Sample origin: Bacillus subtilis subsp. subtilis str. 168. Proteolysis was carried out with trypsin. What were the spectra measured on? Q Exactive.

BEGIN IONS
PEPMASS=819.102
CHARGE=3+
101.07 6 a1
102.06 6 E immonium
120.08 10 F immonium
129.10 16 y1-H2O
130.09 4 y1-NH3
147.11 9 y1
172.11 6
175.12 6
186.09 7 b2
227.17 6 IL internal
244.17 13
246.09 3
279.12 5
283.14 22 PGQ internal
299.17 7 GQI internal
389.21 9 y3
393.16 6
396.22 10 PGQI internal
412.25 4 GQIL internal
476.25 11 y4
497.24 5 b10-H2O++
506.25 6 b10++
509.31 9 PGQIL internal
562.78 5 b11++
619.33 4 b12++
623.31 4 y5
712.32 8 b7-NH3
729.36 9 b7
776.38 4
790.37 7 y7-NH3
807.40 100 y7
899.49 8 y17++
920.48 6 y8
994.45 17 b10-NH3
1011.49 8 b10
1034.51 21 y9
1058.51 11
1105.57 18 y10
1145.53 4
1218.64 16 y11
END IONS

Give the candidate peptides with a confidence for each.
QGENTKAPGQILLANLPSFSNQK (confidence 99%)

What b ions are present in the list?
b2, b7, b10, b11 and b12.

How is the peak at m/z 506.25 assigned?
m/z 506.25 is b10++: the first 10 residues (QGENTKAPGQ), charge 2+.